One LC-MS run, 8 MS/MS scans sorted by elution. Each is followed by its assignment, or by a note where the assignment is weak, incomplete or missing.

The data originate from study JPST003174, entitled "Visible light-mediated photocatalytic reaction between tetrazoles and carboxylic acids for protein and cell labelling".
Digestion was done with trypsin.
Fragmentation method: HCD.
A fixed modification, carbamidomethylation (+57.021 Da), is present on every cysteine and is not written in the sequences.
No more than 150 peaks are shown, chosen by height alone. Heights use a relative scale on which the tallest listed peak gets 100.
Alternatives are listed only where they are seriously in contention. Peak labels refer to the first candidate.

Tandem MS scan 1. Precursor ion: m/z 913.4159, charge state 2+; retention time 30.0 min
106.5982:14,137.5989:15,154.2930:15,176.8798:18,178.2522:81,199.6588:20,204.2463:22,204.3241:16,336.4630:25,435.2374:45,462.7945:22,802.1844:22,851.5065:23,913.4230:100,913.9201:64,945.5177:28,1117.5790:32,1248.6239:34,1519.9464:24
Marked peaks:
y3	435.2374
y9	945.5177
y11	1117.5790
y12	1248.6239
Shortlist: {"SGVSSCMGDSGGPLVCKK": 0.60}

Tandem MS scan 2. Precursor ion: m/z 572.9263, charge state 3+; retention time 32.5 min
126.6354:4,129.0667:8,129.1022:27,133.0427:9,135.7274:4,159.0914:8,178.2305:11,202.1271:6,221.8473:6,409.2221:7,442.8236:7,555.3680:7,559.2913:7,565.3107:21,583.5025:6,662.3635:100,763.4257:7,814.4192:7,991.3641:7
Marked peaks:
imm C(cam)	133.0427
imm W	159.0914
y3	409.2221
y5	565.3107
y6	662.3635
Shortlist: {"WGSSTCSTSTPGVYAR": 0.60}

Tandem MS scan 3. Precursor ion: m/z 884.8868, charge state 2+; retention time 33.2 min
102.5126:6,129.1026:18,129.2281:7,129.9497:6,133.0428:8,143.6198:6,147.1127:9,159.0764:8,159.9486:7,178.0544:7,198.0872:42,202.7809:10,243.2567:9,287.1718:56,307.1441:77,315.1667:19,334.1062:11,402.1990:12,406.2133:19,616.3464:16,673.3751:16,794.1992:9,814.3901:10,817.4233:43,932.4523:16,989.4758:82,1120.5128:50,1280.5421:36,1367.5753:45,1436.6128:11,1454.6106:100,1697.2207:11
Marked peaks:
y1-H2O	129.1026
imm C(cam)	133.0428
y1	147.1127
b2	159.0764
b3-H2O	198.0872
a4	287.1718
y2	307.1441
b4	315.1667
b5	402.1990
y3	406.2133
y5	616.3464
y6	673.3751
y8	817.4233
y9	932.4523
y10	989.4758
y11	1120.5128
y12	1280.5421
y13	1367.5753
y14	1454.6106
Shortlist: {"ASGVSSCMGDSGGPLVCK": 0.99}
Monoisotopic mass: 1767.7590 Da

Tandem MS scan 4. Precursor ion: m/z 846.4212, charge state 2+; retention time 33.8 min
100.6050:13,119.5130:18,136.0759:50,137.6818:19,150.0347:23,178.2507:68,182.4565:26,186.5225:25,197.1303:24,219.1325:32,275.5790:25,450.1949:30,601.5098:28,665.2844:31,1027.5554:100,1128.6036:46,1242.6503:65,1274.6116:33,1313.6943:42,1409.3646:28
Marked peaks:
imm Y	136.0759
y2	219.1325
b4	450.1949
b6	665.2844
y9	1027.5554
y10	1128.6036
y11	1242.6503
b11	1274.6116
y12	1313.6943
Shortlist: {"YTNANTPDRLQQASL": 0.90}
Monoisotopic mass: 1690.8275 Da

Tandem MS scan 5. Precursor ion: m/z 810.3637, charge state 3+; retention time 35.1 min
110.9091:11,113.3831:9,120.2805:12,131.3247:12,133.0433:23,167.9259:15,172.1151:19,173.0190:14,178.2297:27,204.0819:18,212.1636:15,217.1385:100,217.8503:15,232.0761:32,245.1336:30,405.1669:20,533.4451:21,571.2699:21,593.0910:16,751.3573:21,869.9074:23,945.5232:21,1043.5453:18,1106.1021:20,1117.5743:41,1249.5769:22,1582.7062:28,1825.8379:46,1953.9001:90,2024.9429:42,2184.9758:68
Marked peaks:
imm C(cam)	133.0433
internal CA-CO	204.0819
a2	217.1385
internal CA	232.0761
b2	245.1336
b3	405.1669
y17++	869.9074
y9	945.5232
y11	1117.5743
y15	1582.7062
y18	1825.8379
y20	1953.9001
y21	2024.9429
y22	2184.9758
Shortlist: {"MICAGASGVSSCMGDSGGPLVCKK": 0.90}
Monoisotopic mass: 2428.0677 Da

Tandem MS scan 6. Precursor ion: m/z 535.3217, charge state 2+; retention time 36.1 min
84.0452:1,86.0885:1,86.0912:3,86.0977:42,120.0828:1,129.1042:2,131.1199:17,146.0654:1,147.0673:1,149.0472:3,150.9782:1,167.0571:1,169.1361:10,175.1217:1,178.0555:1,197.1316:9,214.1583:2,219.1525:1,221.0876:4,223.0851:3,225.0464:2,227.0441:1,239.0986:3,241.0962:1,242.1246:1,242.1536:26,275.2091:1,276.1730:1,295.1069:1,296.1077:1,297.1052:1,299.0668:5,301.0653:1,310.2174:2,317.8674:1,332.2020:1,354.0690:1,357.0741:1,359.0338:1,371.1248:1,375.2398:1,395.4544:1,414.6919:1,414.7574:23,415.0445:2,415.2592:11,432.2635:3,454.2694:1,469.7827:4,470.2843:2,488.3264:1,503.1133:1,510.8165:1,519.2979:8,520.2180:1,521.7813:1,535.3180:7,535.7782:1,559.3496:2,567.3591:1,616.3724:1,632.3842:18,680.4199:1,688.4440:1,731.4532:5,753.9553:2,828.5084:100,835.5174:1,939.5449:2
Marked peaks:
imm Q-NH3	84.0452
imm L/I	86.0977
internal PV-CO	169.1361
y1	175.1217
internal PV	197.1316
a2	214.1583
b2	242.1536
internal PVL	310.2174
y3	375.2398
y8++	414.7574
y8++ M+1	415.2592
y4	432.2635
y9-H2O++	469.7827
y9-H2O++ M+1	470.2843
y5	519.2979
internal PVLSGL	567.3591
y6	632.3842
y7	731.4532
y8	828.5084
y9-NH3	939.5449
Shortlist: {"IQPVLSGLSR": 0.99}
Monoisotopic mass: 1068.6291 Da

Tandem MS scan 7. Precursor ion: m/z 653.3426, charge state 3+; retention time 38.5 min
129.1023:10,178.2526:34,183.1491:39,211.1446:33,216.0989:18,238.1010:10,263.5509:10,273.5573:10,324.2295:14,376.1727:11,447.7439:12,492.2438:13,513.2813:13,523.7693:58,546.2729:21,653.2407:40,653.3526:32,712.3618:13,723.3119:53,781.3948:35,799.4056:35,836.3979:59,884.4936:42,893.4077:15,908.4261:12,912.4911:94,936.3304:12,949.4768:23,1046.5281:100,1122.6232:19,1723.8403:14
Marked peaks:
y1-H2O	129.1023
internal LP-CO	183.1491
internal LP	211.1446
internal NT	216.0989
internal LPL	324.2295
b8-H2O++	447.7439
b4	513.2813
y9++	523.7693
b6	712.3618
y6	723.3119
b7-H2O	781.3948
b7	799.4056
y7	836.3979
a8	884.4936
b8	912.4911
y8	949.4768
y9	1046.5281
b10	1122.6232
Shortlist: {"DRLQQASLPLLSNTNCK": 0.90}
Monoisotopic mass: 1957.0051 Da

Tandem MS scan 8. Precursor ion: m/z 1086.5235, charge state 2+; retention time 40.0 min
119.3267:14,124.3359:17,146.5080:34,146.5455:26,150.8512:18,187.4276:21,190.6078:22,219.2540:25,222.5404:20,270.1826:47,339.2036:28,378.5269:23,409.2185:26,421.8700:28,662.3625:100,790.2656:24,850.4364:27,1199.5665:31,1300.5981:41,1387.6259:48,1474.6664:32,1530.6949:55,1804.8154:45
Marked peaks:
b3	270.1826
y3	409.2185
y6	662.3625
y8	850.4364
y15	1530.6949
Shortlist: {"VGIVSWGSSTCSTSTPGVYAR": 0.90}
Monoisotopic mass: 2171.0317 Da